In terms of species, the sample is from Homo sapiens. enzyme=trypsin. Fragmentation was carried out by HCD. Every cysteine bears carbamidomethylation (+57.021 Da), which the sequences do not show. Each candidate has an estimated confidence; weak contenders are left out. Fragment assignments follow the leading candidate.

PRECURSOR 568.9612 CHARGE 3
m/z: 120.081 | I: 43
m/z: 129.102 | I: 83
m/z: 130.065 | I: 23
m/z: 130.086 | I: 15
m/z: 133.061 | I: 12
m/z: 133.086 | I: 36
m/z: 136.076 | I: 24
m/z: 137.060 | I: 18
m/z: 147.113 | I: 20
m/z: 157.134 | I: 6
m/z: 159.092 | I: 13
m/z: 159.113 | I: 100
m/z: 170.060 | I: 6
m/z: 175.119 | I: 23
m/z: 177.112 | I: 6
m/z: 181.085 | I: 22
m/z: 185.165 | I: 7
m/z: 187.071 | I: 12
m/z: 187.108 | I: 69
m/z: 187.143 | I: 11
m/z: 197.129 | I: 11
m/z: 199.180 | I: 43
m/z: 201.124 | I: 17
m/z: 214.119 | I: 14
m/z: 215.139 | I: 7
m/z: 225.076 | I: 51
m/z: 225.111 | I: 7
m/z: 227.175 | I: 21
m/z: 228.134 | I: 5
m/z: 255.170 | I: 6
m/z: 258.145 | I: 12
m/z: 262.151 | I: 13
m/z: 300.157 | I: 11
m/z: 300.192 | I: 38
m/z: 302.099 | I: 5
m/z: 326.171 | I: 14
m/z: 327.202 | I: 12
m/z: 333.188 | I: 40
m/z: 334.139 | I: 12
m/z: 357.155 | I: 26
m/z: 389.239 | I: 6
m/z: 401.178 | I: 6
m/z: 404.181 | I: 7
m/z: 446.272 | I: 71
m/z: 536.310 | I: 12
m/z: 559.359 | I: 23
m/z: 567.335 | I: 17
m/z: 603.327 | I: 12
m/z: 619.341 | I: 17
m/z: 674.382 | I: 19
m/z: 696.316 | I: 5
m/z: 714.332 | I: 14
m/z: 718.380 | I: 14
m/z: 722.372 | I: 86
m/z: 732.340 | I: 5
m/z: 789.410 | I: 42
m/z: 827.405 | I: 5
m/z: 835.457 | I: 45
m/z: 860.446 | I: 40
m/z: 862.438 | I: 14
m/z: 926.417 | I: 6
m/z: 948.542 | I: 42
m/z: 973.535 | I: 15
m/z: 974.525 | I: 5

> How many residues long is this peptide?
It has 16 residues.

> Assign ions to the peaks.
175.119 = y1 | 262.151 = y2 | 333.188 = y3 | 446.272 = y4 | 559.359 = y5 | 674.382 = y6 | 789.410 = y7 | 860.446 = y8 | 973.535 = y9 | 215.139 = b2 | 732.340 = b7 | 197.129 = b2-H2O | 326.171 = b3-H2O | 714.332 = b7-H2O | 187.143 = a2 | 300.157 = int. LAD | 300.192 = int. SVL | 302.099 = int. ADD

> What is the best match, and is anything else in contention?
1) LTESDSVLADDILASR, probability 99%

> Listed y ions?
y1, y2, y3, y4, y5, y6, y7, y8 and y9.

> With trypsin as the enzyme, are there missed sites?
Zero missed sites.